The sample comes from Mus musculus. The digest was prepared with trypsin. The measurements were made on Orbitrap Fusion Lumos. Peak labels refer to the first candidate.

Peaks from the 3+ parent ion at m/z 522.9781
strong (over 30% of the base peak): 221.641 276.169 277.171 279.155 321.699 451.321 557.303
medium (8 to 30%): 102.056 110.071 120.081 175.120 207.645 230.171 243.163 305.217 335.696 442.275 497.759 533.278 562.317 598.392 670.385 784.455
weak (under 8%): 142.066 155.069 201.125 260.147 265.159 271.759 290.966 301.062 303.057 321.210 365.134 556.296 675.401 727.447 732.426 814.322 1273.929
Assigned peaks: 451.32 y1 | 598.39 y2 | 784.46 y4 | 442.28 b1 | 221.64 b1^2 | 557.30 b2 | 279.16 b2^2 | 670.39 b3 | 335.70 b3^2 | 102.06 E immonium | 110.07 H immonium | 120.08 F immonium | 305.22 cleaved tag
Interpretation: [TMTpro]-HDIIGEFK[TMTpro] (very high)
Precursor error: +4.0 ppm
Explained intensity: 58%
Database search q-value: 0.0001
Source protein: Synaptotagmin-1 (Syt1, P46096)
Residues: 237-244
Protein's organism: Mus musculus
Precursor neutral mass: 1565.912 Da